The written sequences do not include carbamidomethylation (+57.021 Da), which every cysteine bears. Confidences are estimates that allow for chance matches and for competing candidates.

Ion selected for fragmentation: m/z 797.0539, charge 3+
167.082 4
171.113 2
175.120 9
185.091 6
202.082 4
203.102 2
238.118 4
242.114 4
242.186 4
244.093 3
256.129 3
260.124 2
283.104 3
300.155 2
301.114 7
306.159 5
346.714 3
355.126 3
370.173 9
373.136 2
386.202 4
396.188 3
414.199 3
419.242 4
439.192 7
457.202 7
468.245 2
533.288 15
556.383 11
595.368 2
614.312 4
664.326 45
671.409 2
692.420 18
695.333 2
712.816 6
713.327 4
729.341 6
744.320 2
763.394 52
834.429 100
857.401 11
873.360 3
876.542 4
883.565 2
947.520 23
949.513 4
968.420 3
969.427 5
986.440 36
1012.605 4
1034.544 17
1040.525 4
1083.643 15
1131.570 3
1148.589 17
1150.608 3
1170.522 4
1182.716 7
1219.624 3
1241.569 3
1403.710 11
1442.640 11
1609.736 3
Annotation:
| m/z | ion |
|---|---|
| 175.120 | y1 +R |
| 306.159 | y2 +M |
| 419.242 | y3 +L |
| 533.288 | y4 +N |
| 664.326 | y5 +M |
| 763.394 | y6 +V |
| 834.429 | y7 +A |
| 947.520 | y8 +L |
| 1034.544 | y9 +S |
| 1148.589 | y10 +N |
| 1219.624 | y11 +A |
| 1403.710 | y13 +PS |
| 242.186 | b2 +LK |
| 614.312 | b5 +DEQ |
| 729.341 | b6 +D |
| 857.401 | b8 +GA |
| 986.440 | b9 +E |
| 1170.522 | b11 +PS |
| 1241.569 | b12 +A |
| 1442.640 | b14 +NS |
| 1131.570 | y10-NH3 |
| 468.245 | b4-H2O |
| 968.420 | b9-H2O |
| 969.427 | b9-NH3 |
| 712.816 | b14-H2O²⁺ |
| 1609.736 | b16-NH3 |
| 167.082 | int(PS-H2O) |
| 171.113 | int(AV) |
| 185.091 | int(PS) |
| 202.082 | int(NS) |
| 238.118 | int(PSA-H2O) |
| 244.093 | int(QD) |
| 256.129 | int(PSA) |
| 301.114 | int(QDG) |
| 355.126 | int(DEQ-H2O) |
| 370.173 | int(PSAN) |
| 373.136 | int(DEQ) |
| 386.202 | int(ANSL) |
| 457.202 | int(PSANS) |
ID: LKDEQDGAEPSANSLAVMNLMR (very strong)
Modifications: none
Formula: C98H165N29O36S2
Monoisotopic mass: 2388.1413 Da
Precursor mass error: -0.6 ppm
From protein: Spermatogenesis-associated protein 20-like TRX domain-containing protein (NEMVEDRAFT_v1g171824, A7SLB5)
Organism: Nematostella vectensis
Observed mass: 2388.140 Da
Residues the ladder does not order: L1-K2, D3-Q5, G7-A8, P10-S11

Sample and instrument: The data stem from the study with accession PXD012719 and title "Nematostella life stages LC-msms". Derived from Nematostella vectensis. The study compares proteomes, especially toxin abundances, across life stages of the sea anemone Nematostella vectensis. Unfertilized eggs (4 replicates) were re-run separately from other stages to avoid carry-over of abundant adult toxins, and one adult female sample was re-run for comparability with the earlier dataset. The proteins underwent trypsin digestion. Recorded on Q Exactive. Processing: isotope clusters collapsed and converted to charge 1; other peaks left as measured.